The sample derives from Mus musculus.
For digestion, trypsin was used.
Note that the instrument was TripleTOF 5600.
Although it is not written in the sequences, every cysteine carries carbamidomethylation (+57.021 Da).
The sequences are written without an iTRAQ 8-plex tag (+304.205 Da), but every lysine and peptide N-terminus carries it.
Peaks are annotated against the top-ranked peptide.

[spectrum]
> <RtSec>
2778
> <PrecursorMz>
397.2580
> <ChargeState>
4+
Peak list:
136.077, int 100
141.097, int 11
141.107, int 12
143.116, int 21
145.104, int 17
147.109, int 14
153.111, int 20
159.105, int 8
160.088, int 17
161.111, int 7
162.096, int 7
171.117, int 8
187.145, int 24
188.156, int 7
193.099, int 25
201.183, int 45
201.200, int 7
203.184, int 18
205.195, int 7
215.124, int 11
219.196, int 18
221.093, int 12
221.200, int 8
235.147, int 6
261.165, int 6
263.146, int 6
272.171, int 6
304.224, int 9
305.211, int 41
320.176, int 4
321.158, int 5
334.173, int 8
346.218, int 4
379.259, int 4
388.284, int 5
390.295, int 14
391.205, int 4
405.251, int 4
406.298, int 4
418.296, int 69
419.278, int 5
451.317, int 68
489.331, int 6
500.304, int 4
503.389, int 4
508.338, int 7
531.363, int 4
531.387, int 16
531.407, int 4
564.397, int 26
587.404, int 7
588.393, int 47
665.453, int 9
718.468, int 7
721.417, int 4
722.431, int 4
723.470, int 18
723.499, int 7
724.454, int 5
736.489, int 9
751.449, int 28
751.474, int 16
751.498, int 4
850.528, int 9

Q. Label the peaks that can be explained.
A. y1 +K at 451.317; y2 +L at 564.397; y3 +T at 665.453; y4 +A at 736.489; b1 +L at 418.296; b2 +L at 531.387; b3 +G at 588.393; b4 +Y at 751.474; b5 +V at 850.528; y4-18 at 718.468; a1 at 390.295; a2 at 503.389; a4 at 723.470; internal-GY at 221.093; internal-LGY at 334.173; imm Y at 136.077; tag ion at 305.211

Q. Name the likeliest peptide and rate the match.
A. LLGYVATLK
ID confidence: 99%
Also possible: -

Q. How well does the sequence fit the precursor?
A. Error -2.2 ppm vs. calculated m/z 397.2589.

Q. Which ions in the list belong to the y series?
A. y1, y2, y3 and y4.